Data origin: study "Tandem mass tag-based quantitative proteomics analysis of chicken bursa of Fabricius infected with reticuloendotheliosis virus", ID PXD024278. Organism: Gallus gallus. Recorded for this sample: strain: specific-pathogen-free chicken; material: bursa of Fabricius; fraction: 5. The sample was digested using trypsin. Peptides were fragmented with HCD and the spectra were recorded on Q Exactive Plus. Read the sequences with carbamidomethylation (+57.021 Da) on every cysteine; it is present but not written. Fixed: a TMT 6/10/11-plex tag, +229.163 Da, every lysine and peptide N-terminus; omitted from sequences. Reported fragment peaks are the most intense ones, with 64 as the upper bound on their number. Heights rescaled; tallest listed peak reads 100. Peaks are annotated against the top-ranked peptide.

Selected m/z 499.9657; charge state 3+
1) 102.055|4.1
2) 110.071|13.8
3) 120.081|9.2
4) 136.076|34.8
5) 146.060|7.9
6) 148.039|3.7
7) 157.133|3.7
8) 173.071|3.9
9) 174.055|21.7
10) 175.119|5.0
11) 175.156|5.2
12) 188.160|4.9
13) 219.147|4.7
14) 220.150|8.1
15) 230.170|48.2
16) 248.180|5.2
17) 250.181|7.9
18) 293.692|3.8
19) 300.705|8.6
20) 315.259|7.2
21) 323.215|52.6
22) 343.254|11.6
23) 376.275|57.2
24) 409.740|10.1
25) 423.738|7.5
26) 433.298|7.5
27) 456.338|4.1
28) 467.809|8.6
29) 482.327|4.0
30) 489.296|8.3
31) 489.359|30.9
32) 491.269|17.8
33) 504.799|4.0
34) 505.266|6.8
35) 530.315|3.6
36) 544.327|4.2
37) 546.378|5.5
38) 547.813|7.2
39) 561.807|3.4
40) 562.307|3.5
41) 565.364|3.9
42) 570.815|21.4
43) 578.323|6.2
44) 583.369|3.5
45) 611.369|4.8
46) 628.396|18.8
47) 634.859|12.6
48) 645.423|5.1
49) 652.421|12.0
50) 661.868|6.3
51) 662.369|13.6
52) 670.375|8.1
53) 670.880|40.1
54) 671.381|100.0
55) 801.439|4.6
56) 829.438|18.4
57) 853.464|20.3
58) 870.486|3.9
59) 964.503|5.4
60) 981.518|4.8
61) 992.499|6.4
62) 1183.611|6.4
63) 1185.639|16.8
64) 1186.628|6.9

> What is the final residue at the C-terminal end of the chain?
Lysine (K).

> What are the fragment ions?
102.055 is E immonium; 136.076 is Y immonium; 230.170 is intact tag; 250.181 is b2^2; 315.259 is a1; 343.254 is b1; 376.275 is y1; 423.738 is b4^2; 482.327 is b2-NH3; 489.359 is y2; 491.269 is y5-H2O^2; 505.266 is b5^2; 561.807 is b6^2; 562.307 is b6^2 13C; 578.323 is y6^2; 611.369 is b3-NH3; 628.396 is b3; 652.421 is y3; 829.438 is b4-NH3; 853.464 is y4-NH3; 870.486 is y4; 981.518 is y5-H2O; 992.499 is b5-NH3

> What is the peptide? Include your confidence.
IREW[+31.9898]YLK (0.90)

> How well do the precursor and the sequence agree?
By calculation the m/z is 499.9658, which means an error of -0.3 ppm.

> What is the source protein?
Keratin, type I cytoskeletal 19 (KRT19, O93256), residues 126 to 132; it is shared, with other genes numbering 1.

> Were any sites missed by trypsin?
The missed-cleavage count is 1, with no cut after R2.

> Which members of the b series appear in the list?
b1, b2, b3, b4, b5 and b6.